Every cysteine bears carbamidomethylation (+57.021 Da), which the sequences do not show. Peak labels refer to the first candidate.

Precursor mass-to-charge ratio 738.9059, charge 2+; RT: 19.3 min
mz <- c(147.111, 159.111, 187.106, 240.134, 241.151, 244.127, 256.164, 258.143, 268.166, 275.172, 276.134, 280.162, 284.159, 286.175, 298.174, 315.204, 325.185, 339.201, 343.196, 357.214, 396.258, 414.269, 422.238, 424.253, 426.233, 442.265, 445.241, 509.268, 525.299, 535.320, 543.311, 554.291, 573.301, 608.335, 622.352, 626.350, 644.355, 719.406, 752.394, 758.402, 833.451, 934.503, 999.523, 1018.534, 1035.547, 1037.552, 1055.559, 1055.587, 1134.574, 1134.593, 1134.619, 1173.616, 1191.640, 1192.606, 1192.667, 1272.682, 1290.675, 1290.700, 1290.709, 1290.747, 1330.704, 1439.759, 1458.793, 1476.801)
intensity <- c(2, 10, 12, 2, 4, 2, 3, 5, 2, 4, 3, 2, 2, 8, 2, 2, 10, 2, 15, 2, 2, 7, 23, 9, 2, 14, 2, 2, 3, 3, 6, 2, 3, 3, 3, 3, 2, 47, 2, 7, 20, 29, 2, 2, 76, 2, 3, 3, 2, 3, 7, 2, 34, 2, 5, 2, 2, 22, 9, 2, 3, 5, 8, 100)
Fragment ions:
* 147.11 = y1
* 275.17 = y2
* 422.24 = y3
* 535.32 = y4
* 622.35 = y5
* 719.41 = y6
* 833.45 = y7
* 934.50 = y8
* 1035.55 = y9
* 1134.62 = y10
* 1191.64 = y11
* 1290.71 = y12
* 187.11 = b2
* 286.18 = b3
* 343.20 = b4
* 442.27 = b5
* 543.31 = b6
* 644.36 = b7
* 758.40 = b8
* 1055.59 = b11
* 1330.70 = b13
* 258.14 = y2-NH3
* 1018.53 = y9-NH3
* 509.27 = y9-H2O^2
* 1173.62 = y11-H2O
* 1272.68 = y12-H2O
* 268.17 = b3-H2O
* 325.19 = b4-H2O
* 424.25 = b5-H2O
* 525.30 = b6-H2O
* 626.35 = b7-H2O
* 1037.55 = b11-H2O
* 159.11 = a2
* 315.20 = a4
* 414.27 = a5
* 1476.80 = parent
* 256.16 = int(VVG)
* 276.13 = int(FQ)
* 280.16 = int(PSI-H2O)
* 298.17 = int(PSI)
* 357.21 = int(VGVT)
* 445.24 = int(PSIF)
* 573.30 = int(PSIFQ)
Candidates:
1. SVVGVTTNPSIFQK	0.99
PTMs: none
Chemical formula: C66H109N17O21
Theoretical neutral mass: 1475.7984 Da
Error: -0.8 ppm
Bond coverage: 12 of 13
Observed mass: 1475.797 Da

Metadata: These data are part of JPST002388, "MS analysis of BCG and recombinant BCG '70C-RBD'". Sample conditions: organism: Mycobacterium bovis BCG; medium: Sauton medium; extract: SDS-PAGE gel band, in-gel trypsin digest. The protein sample was treated with trypsin for digestion. The data come from TripleTOF 5600.